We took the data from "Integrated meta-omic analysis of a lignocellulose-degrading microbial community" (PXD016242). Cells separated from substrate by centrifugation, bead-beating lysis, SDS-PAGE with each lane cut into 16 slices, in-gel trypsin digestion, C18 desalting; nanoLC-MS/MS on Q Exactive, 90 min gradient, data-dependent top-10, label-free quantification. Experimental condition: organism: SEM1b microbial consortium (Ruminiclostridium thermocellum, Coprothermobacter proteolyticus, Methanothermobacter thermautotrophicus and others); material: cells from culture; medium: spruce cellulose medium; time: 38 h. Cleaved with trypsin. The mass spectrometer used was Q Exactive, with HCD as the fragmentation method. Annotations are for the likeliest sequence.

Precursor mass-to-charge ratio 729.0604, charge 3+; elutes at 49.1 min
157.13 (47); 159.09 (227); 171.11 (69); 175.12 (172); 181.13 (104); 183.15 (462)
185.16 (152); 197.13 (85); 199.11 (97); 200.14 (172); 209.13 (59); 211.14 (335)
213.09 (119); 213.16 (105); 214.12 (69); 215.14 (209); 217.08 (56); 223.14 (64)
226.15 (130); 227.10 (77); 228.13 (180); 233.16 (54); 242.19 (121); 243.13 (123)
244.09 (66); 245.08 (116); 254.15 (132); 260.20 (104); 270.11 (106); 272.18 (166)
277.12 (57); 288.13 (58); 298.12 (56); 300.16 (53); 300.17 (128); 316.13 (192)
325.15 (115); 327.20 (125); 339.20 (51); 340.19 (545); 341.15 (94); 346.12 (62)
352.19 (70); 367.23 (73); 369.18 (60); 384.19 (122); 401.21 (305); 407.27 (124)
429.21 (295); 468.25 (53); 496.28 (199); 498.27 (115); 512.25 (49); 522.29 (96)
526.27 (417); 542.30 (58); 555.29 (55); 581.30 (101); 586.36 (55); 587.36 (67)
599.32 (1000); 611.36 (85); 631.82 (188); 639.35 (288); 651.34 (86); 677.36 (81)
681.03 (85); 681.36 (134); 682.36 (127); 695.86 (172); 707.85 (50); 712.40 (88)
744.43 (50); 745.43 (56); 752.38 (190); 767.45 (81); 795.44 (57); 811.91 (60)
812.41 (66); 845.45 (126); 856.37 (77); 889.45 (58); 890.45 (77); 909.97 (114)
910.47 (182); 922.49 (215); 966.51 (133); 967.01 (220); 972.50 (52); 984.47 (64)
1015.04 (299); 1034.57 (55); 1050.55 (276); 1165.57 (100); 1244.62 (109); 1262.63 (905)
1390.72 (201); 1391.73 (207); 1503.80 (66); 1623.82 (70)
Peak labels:
y2 +IK 260.20
y3 +F 407.27
y4 +D 522.29
y5 +E 651.34
y6 +T 752.38
y8 +GL 922.49
y10 +GA 1050.55
y11 +D 1165.57
y12 +P 1262.63
y12++ 631.82
y13 +K 1390.72
y13++ 695.86
y14 +I 1503.80
y15++ +W 845.45
y16++ +E 909.97
y17++ +L 966.51
y18++ +P 1015.04
b2 +[Carbamidomethyl]-VP 254.15
b3 +L 367.23
b4 +E 496.28
b5 +W 682.36
b6 +I 795.44
y2-H2O 242.19
y12-H2O 1244.62
a2 226.15
a6 767.45
int DGA 244.09
int PDG 270.11
int PLE 340.19
int PDGA 341.15
int TED 346.12
int LEW 429.21
int PLEW 526.27
int LEWI 542.30
int PLEWI 639.35
W immonium 159.09
y16++ 13C 910.47
y17++ 13C 967.01
y13 13C 1391.73
Leading candidate: [Carbamidomethyl]-VPLEWIKPDGAGLTEDFIK 85%
Modified residues: carbamidomethylation on the N-terminus; Formula: C102H157N23O30; Theoretical neutral mass: 2184.1467 Da; Share of listed intensity explained: 50%; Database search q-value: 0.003; Protein match: Pyrophosphate--fructose 6-phosphate 1-phosphotransferase (pfp, A3DCA6); Position in protein: 366-384; Protein's organism: Acetivibrio thermocellus; Order taken from the database: G10-A11, G12-L13, I18-K19